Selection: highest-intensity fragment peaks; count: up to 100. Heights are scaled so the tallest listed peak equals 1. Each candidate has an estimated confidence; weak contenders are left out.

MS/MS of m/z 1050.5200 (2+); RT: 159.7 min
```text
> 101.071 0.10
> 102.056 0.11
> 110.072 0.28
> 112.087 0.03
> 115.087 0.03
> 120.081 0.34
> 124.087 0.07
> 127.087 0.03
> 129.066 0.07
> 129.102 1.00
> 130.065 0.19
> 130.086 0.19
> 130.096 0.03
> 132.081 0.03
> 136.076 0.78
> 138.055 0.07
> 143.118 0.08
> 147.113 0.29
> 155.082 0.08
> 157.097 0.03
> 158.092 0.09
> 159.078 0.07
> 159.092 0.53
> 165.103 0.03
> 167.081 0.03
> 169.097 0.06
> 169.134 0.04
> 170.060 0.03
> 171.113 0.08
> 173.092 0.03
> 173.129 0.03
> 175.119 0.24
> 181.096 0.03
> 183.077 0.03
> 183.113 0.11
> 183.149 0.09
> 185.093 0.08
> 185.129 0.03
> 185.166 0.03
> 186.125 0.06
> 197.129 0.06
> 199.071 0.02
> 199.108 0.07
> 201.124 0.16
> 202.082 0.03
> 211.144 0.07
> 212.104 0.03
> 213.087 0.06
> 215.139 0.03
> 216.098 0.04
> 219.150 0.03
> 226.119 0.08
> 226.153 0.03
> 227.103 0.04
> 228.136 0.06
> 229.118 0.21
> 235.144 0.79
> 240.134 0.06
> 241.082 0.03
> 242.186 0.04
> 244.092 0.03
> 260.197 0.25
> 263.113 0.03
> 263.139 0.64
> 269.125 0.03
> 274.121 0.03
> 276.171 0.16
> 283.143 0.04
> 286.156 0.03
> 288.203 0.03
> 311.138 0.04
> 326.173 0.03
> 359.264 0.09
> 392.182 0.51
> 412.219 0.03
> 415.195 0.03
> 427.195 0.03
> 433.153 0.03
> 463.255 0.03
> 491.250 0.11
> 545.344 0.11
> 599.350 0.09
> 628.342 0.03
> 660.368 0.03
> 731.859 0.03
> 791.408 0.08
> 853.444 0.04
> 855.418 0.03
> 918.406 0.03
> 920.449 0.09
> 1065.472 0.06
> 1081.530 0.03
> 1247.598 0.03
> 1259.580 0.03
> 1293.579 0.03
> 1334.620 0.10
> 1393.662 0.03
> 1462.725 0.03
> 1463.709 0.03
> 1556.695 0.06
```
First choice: YVEVFKSNNVEMDWVLK - good, 90%
Formula: C97H146N22O28S; Monoisotopic mass: 2099.0398 Da; Intensity explained: 65%; Protein match: Heterogeneous nuclear ribonucleoprotein H (HNRNPH1, P31943)
Peaks accounted for:
  129.102 y1-18
  235.144 a2
  136.076 imm(Y)
  263.139 b2
  159.092 imm(W)
  392.182 b3
  120.081 imm(F)
  147.113 y1
  260.197 y2
  229.118 int. VE
  130.086 y1-17
  276.171 int. FK
  201.124 int. VE-28
  491.250 b4
  102.056 imm(E)
  545.344 y4
  1334.620 y11
  359.264 y3
  920.449 y7
  791.408 y6
  242.186 y2-18
  853.444 b7
  433.153 int. MDW
  1081.530 b9
  286.156 int. WV
  415.195 int. SNNV
  202.082 int. SN
  1247.598 y10
  1462.725 y12
  660.368 y5
  731.859 y12^2
  463.255 a4

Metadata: Organism of origin: Homo sapiens. Protease for the digest: trypsin. Tandem mass spectra were obtained by HCD.